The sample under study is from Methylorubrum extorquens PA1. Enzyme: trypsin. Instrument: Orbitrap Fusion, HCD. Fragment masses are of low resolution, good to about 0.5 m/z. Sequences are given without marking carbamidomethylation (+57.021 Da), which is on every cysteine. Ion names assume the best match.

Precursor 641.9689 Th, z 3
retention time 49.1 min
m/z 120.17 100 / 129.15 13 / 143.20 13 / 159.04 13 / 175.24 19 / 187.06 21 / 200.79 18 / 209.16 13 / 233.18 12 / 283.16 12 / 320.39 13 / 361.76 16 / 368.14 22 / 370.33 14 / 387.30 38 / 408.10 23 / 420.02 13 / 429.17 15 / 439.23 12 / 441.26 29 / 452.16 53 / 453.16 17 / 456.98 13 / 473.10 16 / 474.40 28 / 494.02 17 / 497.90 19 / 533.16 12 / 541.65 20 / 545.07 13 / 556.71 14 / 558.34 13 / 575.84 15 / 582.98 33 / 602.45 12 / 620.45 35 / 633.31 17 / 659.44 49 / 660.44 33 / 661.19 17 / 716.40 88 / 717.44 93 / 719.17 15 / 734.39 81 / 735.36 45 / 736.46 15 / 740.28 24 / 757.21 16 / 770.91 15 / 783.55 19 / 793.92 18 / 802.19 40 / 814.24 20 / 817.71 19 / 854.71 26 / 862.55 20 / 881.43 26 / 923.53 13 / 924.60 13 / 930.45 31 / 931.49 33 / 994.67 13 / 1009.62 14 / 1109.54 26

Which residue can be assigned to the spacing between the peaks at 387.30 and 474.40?
The residue matching the gap of 87.10 is serine (S), residue mass 87.03.

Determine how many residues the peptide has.
Length: 20 residues.

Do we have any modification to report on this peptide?
Nope.

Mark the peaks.
m/z 175.24: y1 +R
m/z 387.30: y3 +PD
m/z 474.40: y4 +S
m/z 659.44: y7 +GGA
m/z 716.40: y8 +G
m/z 930.45: y10 +DV
m/z 209.16: b2 +HA
m/z 452.16: b5 +GGE
m/z 620.45: b7 +PA
m/z 734.39: b8 +N
m/z 881.43: b9 +F
m/z 441.26: b9^2+
m/z 994.67: b10 +L
m/z 497.90: b10^2+
m/z 1109.54: b11 +D
m/z 633.31: b13^2+ +VG
m/z 120.17: imm. F
m/z 453.16: b5 isotope
m/z 735.36: b8 isotope

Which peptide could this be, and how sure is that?
HAGGEPANFLDVGGGASPDR - 0.99

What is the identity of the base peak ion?
The ion imm. F accounts for m/z 120.17: the immonium ion of phenylalanine.

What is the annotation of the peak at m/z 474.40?
m/z 474.40 is identified as y4, representing the last 4 residues (SPDR), charge 1+.

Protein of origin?
Succinate--CoA ligase [ADP-forming] subunit beta (mtkA, A0A1S1P402), residues 278 to 297.